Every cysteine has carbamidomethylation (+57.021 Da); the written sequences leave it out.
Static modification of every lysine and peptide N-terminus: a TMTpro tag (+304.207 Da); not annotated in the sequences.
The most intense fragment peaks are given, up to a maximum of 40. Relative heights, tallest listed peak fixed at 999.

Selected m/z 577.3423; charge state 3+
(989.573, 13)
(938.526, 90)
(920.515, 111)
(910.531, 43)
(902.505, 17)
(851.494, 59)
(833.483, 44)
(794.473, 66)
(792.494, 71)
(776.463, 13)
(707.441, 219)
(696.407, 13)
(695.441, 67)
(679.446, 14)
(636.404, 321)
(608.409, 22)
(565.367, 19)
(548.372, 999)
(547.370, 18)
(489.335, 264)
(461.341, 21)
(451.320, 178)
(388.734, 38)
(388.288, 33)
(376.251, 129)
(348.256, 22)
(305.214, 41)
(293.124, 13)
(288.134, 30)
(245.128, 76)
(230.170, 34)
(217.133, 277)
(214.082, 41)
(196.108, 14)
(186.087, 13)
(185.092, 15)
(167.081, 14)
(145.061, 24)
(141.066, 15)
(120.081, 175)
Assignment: AIFASGSPFPK
Confidence: high
Modifications: only the fixed ones
Theoretical neutral mass: 1729.0060 Da
Precursor mass error: -0.5 ppm
Intensity explained: 92%
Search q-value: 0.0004
Source protein: NADP-dependent malic enzyme, mitochondrial-like (LOC103054707, A0A9F2RE26)
Species: Python bivittatus
Neutral mass: 1729.005 Da
Order not shown by the fragments: none
Peak labels:
451.32,y1 +K
548.37,y2 +P
695.44,y3 +F
792.49,y4 +P
376.25,b1 +A
489.34,b2 +I
636.40,b3 +F
707.44,b4 +A
794.47,b5 +S
851.49,b6 +G
938.53,b7 +S
776.46,b5-H2O
833.48,b6-H2O
920.52,b7-H2O
348.26,a1
461.34,a2
608.41,a3
679.45,a4
910.53,a7
145.06,int. SG
167.08,int. SP-H2O
185.09,int. SP
217.13,int. PF-CO
245.13,int. PF
120.08,imm F
305.21,tag ion

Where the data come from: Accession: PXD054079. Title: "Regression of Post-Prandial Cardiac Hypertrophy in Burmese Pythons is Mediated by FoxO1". Species: Python bivittatus. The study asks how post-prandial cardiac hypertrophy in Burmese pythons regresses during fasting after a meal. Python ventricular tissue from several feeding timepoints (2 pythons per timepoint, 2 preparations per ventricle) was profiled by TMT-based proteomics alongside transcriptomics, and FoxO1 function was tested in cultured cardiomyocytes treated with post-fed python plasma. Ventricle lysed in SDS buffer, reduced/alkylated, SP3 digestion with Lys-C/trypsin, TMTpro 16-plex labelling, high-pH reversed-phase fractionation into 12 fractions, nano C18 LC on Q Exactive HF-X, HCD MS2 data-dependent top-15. Sample conditions: material: heart ventricle tissue; mixed: pooled feeding timepoints (TMT multiplex). Enzymatic digestion was performed using trypsin. Instrument: Q Exactive HF-X. Fragment m/z values are singly charged equivalents where a charge could be assigned, and as recorded otherwise.